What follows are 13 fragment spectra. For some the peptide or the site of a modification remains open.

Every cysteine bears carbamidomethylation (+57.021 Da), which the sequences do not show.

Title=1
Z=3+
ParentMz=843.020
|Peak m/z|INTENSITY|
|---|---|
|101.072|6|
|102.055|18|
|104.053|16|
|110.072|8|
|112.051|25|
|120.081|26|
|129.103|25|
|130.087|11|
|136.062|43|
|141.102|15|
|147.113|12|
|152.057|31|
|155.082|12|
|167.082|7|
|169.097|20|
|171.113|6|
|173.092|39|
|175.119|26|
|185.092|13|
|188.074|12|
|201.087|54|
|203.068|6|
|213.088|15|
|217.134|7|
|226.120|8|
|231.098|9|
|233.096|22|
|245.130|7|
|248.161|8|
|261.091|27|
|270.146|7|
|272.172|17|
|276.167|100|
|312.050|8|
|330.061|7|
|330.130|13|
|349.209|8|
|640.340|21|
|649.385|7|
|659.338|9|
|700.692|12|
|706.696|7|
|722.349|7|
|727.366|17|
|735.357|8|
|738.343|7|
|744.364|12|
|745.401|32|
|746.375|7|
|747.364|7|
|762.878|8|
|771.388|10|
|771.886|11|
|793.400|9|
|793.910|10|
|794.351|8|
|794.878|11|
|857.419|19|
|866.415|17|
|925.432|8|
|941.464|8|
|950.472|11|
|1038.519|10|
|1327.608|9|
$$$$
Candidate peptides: no reliable match

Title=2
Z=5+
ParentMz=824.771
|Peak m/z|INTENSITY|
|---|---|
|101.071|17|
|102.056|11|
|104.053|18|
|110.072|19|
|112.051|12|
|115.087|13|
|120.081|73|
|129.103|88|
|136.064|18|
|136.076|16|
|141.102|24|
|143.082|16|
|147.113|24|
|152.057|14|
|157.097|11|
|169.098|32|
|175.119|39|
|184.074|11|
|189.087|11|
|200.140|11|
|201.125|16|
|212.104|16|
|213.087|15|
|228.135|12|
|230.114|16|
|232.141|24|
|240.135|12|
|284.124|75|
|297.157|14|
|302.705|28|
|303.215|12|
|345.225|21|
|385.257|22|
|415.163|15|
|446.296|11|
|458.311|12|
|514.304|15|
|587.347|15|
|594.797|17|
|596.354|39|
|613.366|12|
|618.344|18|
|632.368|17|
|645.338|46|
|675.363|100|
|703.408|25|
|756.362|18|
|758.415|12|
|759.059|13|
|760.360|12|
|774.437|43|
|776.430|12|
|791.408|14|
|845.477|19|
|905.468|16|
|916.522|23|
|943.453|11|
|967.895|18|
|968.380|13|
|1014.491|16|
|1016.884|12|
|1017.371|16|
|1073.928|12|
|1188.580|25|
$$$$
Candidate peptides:
1. S[Phospho]DSDAASRGPPTHDENGEEIQTQNISIPADMVGCIIGR picked at isotope +2 (45%)
2. SDS[Phospho]DAASRGPPTHDENGEEIQTQNISIPADMVGCIIGR picked at isotope +2 (20%)
3. SDSDAAS[Phospho]RGPPTHDENGEEIQTQNISIPADMVGCIIGR picked at isotope +2 (10%)
4. SDSDAASRGPPT[Phospho]HDENGEEIQTQNISIPADMVGCIIGR picked at isotope +2 (5%)
5. other (20%)
Localization is not certain.
Peak labels (top candidate): y_6 675.36, int PAD 284.12, y_7 774.44, y_1 175.12, y_11 1188.58, y_2 232.14, y_3 345.23, immonium H 110.07, immonium M 104.05, b_19-H3PO4²⁺ 967.90, y_5 618.34, y_11²⁺ 594.80, immonium Q 101.07, y_8 905.47, int AAS 230.11, int AAS-H2O 212.10, int PADM 415.16, b_19²⁺ 1016.88, y_4 458.31, immonium E 102.06

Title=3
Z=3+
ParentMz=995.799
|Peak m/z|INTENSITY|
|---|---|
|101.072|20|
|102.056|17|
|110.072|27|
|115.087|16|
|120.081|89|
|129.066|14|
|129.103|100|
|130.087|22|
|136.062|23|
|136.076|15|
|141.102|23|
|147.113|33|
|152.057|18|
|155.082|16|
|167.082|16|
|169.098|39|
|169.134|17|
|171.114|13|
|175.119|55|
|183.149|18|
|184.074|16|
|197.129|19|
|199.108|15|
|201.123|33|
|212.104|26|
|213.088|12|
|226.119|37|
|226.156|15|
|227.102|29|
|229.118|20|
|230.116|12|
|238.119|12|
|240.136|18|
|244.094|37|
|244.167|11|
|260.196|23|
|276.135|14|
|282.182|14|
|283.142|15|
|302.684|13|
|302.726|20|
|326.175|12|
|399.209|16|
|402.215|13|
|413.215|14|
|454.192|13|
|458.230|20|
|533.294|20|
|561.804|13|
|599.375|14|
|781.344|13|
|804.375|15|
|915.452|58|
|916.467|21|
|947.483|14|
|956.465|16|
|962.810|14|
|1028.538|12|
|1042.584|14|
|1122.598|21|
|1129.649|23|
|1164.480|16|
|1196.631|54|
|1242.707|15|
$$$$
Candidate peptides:
1. GRGGASGGGFPAMGQFS[Phospho]GKPALPPGTTSAER picked at isotope +2 (50%)
2. GRGGASGGGFPAMGQ[Deamidated]FS[Phospho]GKPALPPGTTSAER picked at isotope +1 (5%)
3. other (45%)
The extra dalton could be deamidation or an isotope peak.
Peak labels (top candidate): immonium F 120.08, y_9 915.45, y_1 175.12, y_12 1196.63, immonium Q 101.07, y_9²⁺ 458.23, immonium E 102.06, b_5 399.21, b_10 804.38, int PAL 282.18, y_10 1028.54

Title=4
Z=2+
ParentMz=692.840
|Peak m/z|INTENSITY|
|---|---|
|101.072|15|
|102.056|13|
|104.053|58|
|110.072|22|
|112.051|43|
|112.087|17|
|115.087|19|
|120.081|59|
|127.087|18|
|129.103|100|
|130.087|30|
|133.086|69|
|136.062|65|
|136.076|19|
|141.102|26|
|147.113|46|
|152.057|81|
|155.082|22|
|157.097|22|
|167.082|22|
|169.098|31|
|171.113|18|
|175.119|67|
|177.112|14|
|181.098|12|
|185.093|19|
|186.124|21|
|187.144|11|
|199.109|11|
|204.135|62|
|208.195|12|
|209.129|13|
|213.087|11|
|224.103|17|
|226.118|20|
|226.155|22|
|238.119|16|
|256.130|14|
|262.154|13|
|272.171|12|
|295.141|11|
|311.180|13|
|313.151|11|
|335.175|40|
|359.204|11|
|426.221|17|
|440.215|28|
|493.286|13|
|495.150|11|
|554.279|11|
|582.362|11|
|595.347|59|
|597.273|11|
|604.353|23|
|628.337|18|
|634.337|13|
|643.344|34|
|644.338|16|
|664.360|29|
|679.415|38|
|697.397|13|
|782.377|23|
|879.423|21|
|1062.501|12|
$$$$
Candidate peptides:
1. KPAGS[Phospho]SIGTAVMGK picked at isotope +1 (30%)
2. KPAGSS[Phospho]IGTAVMGK picked at isotope +1 (25%)
3. KPAGSSIGT[Phospho]AVMGK picked at isotope +1 (5%)
4. other (40%)
Localization is not certain.
Peak labels (top candidate): y_1-H2O 129.10, y_2 204.14, immonium M 104.05, y_1 147.11, y_3 335.18, prec-H3PO4²⁺ 643.34, y_1-NH3 130.09, b_2 226.16, y_2-H2O 186.12, b_2-NH3 209.13

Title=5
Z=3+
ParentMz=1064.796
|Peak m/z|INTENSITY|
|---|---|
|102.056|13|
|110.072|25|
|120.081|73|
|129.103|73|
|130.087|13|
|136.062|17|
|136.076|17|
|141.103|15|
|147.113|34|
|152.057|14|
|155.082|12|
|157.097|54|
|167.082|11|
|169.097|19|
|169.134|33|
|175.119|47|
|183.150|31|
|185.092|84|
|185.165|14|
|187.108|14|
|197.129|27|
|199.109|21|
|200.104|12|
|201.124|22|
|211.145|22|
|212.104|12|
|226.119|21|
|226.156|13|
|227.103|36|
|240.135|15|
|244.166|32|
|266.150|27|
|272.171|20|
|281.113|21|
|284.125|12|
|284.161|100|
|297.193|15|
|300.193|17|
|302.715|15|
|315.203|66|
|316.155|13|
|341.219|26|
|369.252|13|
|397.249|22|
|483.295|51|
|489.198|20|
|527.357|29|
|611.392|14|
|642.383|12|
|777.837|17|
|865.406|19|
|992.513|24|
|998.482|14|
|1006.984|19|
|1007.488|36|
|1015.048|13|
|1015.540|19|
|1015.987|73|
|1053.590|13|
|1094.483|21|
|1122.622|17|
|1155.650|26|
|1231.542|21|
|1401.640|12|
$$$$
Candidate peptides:
1. SPVLEDDDFES[Phospho]DADDKILS[Phospho]EAEKPAPAK picked at isotope +1 (90%)
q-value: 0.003
From protein: DNA topoisomerase 2 (NCU06338, V5IMJ3)
Stretches of unproven order: S1-P2, E5-E22, P24-A25, P26-A27
Peak labels: b_3 284.16, b_2 185.09, immonium F 120.08, y_1-H2O 129.10, y_3 315.20, a_2 157.10, y_5 483.30, y_1 147.11, b_3-H2O 266.15, y_2-NH3 201.12, b_4 397.25, y_11-H3PO4 1122.62, int APA 240.14, y_3-H2O 297.19, y_6 611.39, a_4 369.25, immonium E 102.06, y_1-NH3 130.09, b_2-H2O 167.08

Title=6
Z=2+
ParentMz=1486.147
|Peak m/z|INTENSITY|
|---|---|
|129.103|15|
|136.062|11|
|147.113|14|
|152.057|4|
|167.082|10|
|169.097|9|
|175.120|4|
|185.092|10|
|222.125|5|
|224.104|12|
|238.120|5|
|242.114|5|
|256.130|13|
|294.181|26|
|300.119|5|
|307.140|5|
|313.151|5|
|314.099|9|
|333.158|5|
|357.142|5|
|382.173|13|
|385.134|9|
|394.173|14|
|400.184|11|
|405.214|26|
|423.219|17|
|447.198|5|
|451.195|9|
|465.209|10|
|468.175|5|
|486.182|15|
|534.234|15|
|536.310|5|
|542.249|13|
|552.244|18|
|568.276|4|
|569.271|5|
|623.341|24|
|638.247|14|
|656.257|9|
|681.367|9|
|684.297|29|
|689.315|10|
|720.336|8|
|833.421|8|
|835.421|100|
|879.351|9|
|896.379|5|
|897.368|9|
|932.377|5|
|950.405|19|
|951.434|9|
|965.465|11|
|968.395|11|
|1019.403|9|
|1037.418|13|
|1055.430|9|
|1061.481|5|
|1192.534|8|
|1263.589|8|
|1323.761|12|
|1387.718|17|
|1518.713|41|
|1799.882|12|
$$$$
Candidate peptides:
1. EDSATTSPGSAS[Phospho]PALPSAANQDPDSIEFK picked at isotope +1 (35%)
2. EDSATTS[Phospho]PGSASPALPSAANQDPDSIEFK picked at isotope +1 (30%)
3. EDSATTSPGS[Phospho]ASPALPSAANQDPDSIEFK picked at isotope +1 (10%)
4. other (25%)
Localization is not certain.
Peak labels (top candidate): y_7 835.42, y_14 1518.71, y_3-H2O 405.21, y_2 294.18, y_5 623.34, y_3 423.22, y_1-H2O 129.10, b_5-H2O 486.18, y_1 147.11, int PDSIE 542.25, int PSA 256.13, int SPG-H2O 224.10, y_17 1799.88, int SP 185.09, int SP-H2O 167.08, int PDSIEF 689.32, b_3-H2O 314.10, int PA 169.10, b_4-H2O 385.13, y_11 1263.59, int PSA-H2O 238.12, int PDS 300.12, y_9-NH3 1061.48, y_4 536.31, int SPG 242.11, int PGSA 313.15, int PSAANQ 569.27

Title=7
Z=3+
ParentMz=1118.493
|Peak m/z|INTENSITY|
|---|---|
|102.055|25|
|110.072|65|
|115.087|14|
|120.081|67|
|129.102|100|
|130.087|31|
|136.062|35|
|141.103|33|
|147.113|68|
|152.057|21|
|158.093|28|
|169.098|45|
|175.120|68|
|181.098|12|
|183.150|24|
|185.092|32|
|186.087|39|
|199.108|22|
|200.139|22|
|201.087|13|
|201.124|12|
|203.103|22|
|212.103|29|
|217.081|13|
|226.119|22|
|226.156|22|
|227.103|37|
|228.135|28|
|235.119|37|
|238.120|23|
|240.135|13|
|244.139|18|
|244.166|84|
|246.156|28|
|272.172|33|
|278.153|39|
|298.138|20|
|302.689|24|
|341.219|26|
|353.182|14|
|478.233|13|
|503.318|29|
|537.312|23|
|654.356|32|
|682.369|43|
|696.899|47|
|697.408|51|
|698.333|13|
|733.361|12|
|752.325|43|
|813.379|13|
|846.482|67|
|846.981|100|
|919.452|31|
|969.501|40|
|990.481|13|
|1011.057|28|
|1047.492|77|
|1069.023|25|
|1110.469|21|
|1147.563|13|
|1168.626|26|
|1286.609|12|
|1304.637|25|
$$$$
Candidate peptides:
1. TEPHS[Phospho]GNVSEAGDLASTTDVASVGAADDDKEVK picked at isotope +1 (25%)
2. TEPHSGNVS[Phospho]EAGDLASTTDVASVGAADDDKEVK picked at isotope +1 (15%)
3. T[Phospho]EPHSGNVSEAGDLASTTDVASVGAADDDKEVK picked at isotope +1 (15%)
4. other (45%)
Localization is not certain.
Peak labels (top candidate): y_1-H2O 129.10, y_10 1047.49, y_1 147.11, immonium H 110.07, y_8 919.45, y_1-NH3 130.09, y_4 503.32, y_13 1304.64, immonium E 102.06, a_2 203.10, y_9 990.48, y_13-H2O 1286.61, y_6 733.36

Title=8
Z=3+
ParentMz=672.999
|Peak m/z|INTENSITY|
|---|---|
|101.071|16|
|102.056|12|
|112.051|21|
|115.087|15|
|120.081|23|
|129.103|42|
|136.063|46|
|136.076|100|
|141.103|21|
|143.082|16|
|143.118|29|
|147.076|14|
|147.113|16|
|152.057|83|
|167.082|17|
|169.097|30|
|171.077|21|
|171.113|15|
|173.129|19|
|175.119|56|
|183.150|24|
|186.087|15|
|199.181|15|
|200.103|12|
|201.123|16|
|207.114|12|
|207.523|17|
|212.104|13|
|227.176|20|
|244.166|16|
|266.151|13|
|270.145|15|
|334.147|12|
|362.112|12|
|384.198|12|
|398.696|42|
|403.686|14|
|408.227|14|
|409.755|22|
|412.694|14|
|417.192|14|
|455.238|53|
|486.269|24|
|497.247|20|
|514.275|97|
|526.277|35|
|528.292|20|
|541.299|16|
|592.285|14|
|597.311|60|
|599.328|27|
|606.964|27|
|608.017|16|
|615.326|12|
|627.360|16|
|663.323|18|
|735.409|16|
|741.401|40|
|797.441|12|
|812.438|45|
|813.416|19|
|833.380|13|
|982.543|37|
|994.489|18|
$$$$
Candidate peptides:
1. PATTESAS[Phospho]PIGIANLPNQR (70%)
2. PATTES[Phospho]ASPIGIANLPNQR (20%)
3. PATT[Phospho]ESASPIGIANLPNQR (10%)
Localization is not certain.
From protein: Cell division control protein 12 (NCU03795, Q1K7H5)
Peak labels (top candidate): y_4 514.28, y_1 175.12, y_7 812.44, y_6 741.40, y_9 982.54, b_2 169.10, a_2 141.10, y_4-NH3 497.25, b_11-H3PO4 994.49, y_5 627.36, immonium Q 101.07, b_3 270.15, immonium E 102.06

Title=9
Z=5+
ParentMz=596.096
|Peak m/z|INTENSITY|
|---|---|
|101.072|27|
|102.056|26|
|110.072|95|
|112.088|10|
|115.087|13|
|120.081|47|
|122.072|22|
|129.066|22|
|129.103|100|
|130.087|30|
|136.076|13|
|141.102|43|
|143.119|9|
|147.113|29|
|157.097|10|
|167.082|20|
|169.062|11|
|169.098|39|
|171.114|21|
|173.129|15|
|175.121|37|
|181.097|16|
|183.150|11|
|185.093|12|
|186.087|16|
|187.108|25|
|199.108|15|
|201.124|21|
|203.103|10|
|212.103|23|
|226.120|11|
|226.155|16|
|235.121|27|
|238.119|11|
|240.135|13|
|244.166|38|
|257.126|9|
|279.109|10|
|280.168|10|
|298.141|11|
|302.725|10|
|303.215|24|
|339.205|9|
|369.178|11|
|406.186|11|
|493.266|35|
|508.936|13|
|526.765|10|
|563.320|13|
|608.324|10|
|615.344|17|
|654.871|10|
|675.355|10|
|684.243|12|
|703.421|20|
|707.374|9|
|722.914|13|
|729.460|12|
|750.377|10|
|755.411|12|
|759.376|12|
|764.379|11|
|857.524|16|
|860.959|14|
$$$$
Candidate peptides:
1. NAHT[Phospho]PTPTVAGQPNSNGSVAHQAIIEKR picked at isotope +1 (70%)
2. NAHTPT[Phospho]PTVAGQPNSNGSVAHQAIIEKR picked at isotope +1 (15%)
3. other (15%)
Localization is not certain.
From protein: Paired amphipathic helix protein Sin3a (NCU02578, V5IRH1)
Peak labels (top candidate): immonium H 110.07, y_1 175.12, immonium Q 101.07, immonium E 102.06, y_2 303.22, b_2 186.09, y_7 857.52, y_16²⁺ 860.96, b_6-H2O 684.24, y_14²⁺ 755.41, y_6 729.46, b_2-NH3 169.06, b_4-H3PO4 406.19, y_12²⁺ 654.87, immonium R-NH3 112.09, int AGQ 257.13

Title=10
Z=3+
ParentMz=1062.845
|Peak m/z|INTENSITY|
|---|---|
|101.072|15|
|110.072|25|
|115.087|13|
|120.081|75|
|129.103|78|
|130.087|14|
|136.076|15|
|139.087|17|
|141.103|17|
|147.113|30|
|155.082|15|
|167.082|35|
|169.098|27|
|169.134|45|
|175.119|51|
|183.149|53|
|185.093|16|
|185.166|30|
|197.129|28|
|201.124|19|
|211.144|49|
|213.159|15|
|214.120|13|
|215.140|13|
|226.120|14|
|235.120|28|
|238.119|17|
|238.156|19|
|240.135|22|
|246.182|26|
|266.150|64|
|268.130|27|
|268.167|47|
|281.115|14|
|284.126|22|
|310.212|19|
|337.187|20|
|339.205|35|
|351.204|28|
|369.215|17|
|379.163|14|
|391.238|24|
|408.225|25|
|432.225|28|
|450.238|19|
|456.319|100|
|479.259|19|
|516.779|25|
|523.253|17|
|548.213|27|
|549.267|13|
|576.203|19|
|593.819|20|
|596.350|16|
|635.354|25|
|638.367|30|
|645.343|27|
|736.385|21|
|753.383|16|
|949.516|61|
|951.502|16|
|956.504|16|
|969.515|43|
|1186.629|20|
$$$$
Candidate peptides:
1. KLGHSEFGLPIQS[Phospho]AAPSTPGT[Phospho]PVDSTFKR picked at isotope +1 (40%)
2. KLGHSEFGLPIQSAAPST[Phospho]PGT[Phospho]PVDSTFKR picked at isotope +1 (20%)
3. KLGHSEFGLPIQSAAPS[Phospho]TPGT[Phospho]PVDSTFKR picked at isotope +1 (20%)
4. other (20%)
Localization is not certain.
From protein: Acetyl-CoA carboxylase (NCU08535, Q7SBL5)
Peak labels (top candidate): immonium F 120.08, y_8 949.52, y_1 175.12, int GLP 268.17, b_9 969.52, int PIQ 339.21, y_5 638.37, b_12-H2O²⁺ 645.34, immonium H 110.07, y_9-H3PO4²⁺ 516.78, int AAP 240.14, y_14-H3PO4²⁺ 736.39, y_11-H3PO4²⁺ 593.82, y_11-H3PO4 1186.63, b_3-H2O²⁺ 141.10, y_6 753.38, b_9-H2O 951.50, immonium Q 101.07

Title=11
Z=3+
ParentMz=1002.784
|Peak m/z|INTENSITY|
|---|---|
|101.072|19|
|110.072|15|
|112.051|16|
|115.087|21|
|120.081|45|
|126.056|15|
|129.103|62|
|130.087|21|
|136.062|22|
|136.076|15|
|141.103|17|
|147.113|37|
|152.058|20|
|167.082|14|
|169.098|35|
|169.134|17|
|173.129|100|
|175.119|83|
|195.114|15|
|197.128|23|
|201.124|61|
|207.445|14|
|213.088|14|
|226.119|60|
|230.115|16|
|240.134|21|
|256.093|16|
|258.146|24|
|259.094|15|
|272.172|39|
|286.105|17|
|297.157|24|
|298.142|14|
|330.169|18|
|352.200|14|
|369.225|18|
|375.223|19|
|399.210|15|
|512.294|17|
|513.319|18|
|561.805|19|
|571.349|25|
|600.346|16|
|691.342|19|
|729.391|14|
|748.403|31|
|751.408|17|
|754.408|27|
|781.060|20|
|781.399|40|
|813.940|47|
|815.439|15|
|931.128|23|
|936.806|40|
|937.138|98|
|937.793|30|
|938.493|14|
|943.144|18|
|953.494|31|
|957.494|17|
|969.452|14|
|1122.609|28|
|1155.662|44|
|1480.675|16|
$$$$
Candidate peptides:
1. DTSFDGPAS[Phospho]PRS[Phospho]PMSRPPPLPPTSPPR picked at isotope +2 (25%)
2. DTS[Phospho]FDGPASPRS[Phospho]PMSRPPPLPPTSPPR picked at isotope +2 (20%)
3. DT[Phospho]SFDGPASPRS[Phospho]PMSRPPPLPPTSPPR picked at isotope +2 (10%)
4. other (45%)
Localization is not certain.
Peak labels (top candidate): y_1 175.12, y_15²⁺ 813.94, immonium F 120.08, y_11 1155.66, y_2 272.17, y_3 369.23, y_7 751.41, b_3-H2O 286.11, y_3-NH3 352.20, prec-H3PO4³⁺ 969.45

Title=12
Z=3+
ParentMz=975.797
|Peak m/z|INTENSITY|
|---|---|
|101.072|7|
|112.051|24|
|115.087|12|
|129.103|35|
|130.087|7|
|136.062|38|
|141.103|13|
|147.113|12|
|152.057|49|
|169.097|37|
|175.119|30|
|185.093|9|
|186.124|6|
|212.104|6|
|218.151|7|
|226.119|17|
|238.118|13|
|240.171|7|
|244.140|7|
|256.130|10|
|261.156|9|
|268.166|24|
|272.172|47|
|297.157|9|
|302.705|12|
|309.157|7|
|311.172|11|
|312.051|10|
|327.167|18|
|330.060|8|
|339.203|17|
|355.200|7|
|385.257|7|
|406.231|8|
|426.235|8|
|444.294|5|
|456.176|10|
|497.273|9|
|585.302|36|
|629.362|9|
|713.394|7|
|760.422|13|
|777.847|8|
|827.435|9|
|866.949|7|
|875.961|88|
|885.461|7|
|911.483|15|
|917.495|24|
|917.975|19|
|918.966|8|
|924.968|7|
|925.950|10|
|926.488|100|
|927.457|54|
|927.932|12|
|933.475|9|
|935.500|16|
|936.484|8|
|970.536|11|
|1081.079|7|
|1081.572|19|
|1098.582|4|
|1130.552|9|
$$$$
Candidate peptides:
1. S[Phospho]SSTESSTTINPPSTGAAAQGSLKPSEPR (40%)
2. SSS[Phospho]TESSTTINPPSTGAAAQGSLKPSEPR (10%)
3. SSSTESSTT[Phospho]INPPSTGAAAQGSLKPSEPR (10%)
4. SS[Phospho]STESSTTINPPSTGAAAQGSLKPSEPR (5%)
5. other (35%)
Localization is not certain.
Peak labels (top candidate): y_18²⁺ 875.96, y_2 272.17, y_5 585.30, y_1 175.12, y_10-NH3 1081.57, y_9 970.54, y_17²⁺ 827.44, int TINP 426.24, y_18-H2O²⁺ 866.95, immonium Q 101.07, y_6 713.39, int NPP 309.16, y_10 1098.58

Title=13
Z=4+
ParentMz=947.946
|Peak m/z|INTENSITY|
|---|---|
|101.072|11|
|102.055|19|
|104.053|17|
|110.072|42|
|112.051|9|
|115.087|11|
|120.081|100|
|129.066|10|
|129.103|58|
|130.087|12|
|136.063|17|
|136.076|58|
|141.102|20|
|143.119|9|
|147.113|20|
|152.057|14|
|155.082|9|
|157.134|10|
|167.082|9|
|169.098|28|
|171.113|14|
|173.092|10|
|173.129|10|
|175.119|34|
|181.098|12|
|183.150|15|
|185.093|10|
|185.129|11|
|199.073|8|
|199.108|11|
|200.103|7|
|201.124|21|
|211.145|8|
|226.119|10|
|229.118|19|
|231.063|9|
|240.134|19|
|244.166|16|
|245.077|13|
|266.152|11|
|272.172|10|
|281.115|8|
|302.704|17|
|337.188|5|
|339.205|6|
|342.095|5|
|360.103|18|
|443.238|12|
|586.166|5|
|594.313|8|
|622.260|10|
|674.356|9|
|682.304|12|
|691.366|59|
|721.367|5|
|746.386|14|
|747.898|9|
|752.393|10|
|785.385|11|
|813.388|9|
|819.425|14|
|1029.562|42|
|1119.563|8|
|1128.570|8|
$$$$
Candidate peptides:
1. FGFGGISFPTY[Phospho]MEPPAAQQQTSPTHPIQPPGHQR picked at isotope +2 (25%)
2. FGFGGISFPTYMEPPAAQQQTS[Phospho]PTHPIQPPGHQR picked at isotope +2 (15%)
3. FGFGGISFPT[Phospho]YMEPPAAQQQTSPTHPIQPPGHQR picked at isotope +2 (5%)
4. other (55%)
Localization is not certain.
Peak labels (top candidate): immonium F 120.08, y_6 691.37, immonium Y 136.08, y_9 1029.56, immonium H 110.07, y_1 175.12, int PAA 240.13, immonium E 102.06, immonium M 104.05, y_7 819.43, immonium Q 101.07, int PPA 266.15, b_8 813.39, y_12-NH3²⁺ 674.36, y_21-NH3²⁺ 1128.57, y_5 594.31, int PIQ 339.21, int PPAA 337.19

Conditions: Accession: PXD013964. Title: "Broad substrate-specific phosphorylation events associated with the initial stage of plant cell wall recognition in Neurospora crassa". The sample analysed here came from Neurospora crassa. The peptides come from proteins digested with trypsin. MS instrument: Q Exactive.